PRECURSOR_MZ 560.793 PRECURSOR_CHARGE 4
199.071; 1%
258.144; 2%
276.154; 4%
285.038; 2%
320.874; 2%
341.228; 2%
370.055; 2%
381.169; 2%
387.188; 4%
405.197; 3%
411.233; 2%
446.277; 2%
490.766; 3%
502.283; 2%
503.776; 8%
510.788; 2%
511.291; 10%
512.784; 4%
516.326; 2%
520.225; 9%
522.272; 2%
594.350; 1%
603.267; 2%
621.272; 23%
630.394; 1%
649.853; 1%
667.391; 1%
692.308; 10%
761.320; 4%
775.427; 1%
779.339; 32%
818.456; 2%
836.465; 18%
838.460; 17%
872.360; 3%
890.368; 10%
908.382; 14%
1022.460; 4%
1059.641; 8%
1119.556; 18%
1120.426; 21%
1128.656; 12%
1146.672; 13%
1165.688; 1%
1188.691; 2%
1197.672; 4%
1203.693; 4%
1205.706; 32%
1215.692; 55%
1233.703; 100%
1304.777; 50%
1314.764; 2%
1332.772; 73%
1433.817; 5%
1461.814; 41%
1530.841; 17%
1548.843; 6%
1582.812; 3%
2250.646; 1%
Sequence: IARPIRPSPASSVESATDEEK
Reliability: 0.99
Could also be: nothing close
Intensity explained: 78%
Residues the ladder does not order: I1-R3, P4-S8, P9-A10, E20-K21
Fragment annotation:
  258.144 y2-H2O
  276.154 y2
  341.228 b3
  381.169 y7-H2O^2+
  387.188 y3-H2O
  405.197 y3
  446.277 b8^2+
  520.225 y4
  603.267 y5-H2O
  621.272 y5
  692.308 y6
  779.339 y7
  890.368 y8-H2O
  908.382 y8
  1059.641 b10
  1128.656 b11-H2O
  1146.672 b11
  1205.706 a12
  1215.692 b12-H2O
  1233.703 b12
  1304.777 a13
  1314.764 b13-H2O
  1332.772 b13
  1433.817 a14
  1461.814 b14
  1530.841 b15-H2O
  1548.843 b15

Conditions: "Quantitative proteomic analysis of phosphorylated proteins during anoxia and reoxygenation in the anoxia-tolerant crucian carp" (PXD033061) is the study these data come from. The sample was taken from Carassius carassius. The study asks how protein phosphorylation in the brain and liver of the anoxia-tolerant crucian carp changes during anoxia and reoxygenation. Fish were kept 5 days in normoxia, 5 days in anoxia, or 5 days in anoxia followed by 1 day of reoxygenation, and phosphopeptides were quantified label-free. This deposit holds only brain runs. Sample conditions: material: brain; extract: phosphopeptides (TiO2 enrichment). Proteins were proteolysed with trypsin. The data come from Q Exactive.